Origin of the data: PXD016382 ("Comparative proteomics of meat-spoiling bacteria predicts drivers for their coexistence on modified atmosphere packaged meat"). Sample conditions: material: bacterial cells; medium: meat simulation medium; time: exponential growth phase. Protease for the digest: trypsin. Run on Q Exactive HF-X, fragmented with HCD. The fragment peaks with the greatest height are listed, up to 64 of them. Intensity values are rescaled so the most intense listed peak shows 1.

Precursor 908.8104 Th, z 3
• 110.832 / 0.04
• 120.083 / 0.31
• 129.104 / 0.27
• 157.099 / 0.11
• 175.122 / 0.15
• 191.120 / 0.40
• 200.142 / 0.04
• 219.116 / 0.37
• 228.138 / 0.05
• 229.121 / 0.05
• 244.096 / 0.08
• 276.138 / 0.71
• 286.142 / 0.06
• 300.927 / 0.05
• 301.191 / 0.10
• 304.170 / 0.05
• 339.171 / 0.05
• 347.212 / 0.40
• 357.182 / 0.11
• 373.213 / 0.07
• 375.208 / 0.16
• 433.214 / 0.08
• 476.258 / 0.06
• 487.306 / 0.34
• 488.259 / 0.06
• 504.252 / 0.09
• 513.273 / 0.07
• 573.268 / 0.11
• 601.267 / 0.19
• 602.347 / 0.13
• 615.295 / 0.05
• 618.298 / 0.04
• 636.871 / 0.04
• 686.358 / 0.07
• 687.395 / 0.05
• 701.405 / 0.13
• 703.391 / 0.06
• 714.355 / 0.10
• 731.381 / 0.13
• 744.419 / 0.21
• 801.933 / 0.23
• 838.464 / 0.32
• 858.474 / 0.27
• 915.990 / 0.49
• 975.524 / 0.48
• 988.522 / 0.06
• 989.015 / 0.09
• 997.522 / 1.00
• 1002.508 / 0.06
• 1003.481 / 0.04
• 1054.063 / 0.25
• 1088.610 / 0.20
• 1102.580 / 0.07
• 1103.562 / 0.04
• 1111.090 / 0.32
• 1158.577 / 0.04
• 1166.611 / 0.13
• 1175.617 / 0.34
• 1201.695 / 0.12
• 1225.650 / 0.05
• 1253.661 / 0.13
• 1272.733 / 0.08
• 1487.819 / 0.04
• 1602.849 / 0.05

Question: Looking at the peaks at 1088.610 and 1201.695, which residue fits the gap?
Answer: Subtraction gives 113.085, which matches the residue mass of leucine or isoleucine (L/I) (113.084).

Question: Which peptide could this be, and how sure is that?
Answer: AFGVENLYDIDNTALIHHVDQALR 99%

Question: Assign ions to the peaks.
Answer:
m/z 120.08: imm F
m/z 129.10: int(GV-CO)
m/z 157.10: int(GV)
m/z 175.12: y1
m/z 191.12: a2
m/z 200.14: int(NL-CO)
m/z 219.12: b2
m/z 228.14: int(NL)
m/z 229.12: int(VE)
m/z 244.10: int(EN)
m/z 276.14: b3
m/z 286.14: int(GVE)
m/z 304.17: int(FGV)
m/z 339.17: int(ENL-H2O)
m/z 347.21: a4
m/z 357.18: int(ENL)
m/z 375.21: b4
m/z 433.21: int(FGVE)
m/z 476.26: a5
m/z 487.31: y4
m/z 504.25: b5
m/z 601.27: b6-NH3
m/z 618.30: b6
m/z 636.87: y11++
m/z 687.40: y12++
m/z 701.41: y6
m/z 703.39: a7
m/z 714.36: b7-NH3
m/z 731.38: b7
m/z 744.42: y13++
m/z 801.93: y14++
m/z 838.46: y7
m/z 858.47: y15++
m/z 915.99: y16++
m/z 975.52: y8
m/z 988.52: y17-H2O++
m/z 989.02: y17-NH3++
m/z 997.52: y17++
m/z 1054.06: y18++
m/z 1088.61: y9
m/z 1102.58: y19-NH3++
m/z 1111.09: y19++
m/z 1166.61: y20-H2O++
m/z 1175.62: y20++
m/z 1201.70: y10
m/z 1253.66: y22++
m/z 1272.73: y11
m/z 1487.82: y13
m/z 1602.85: y14

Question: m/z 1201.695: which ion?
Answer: The ion at m/z 1201.695 is y10, corresponding to the last 10 residues (LIHHVDQALR), charge 1+.

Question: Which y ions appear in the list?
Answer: y1, y4, y6, y7, y8, y9, y10, y11, y12, y13, y14, y15, y16, y17, y18, y19, y20 and y22.

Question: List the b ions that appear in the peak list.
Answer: b2, b3, b4, b5, b6 and b7.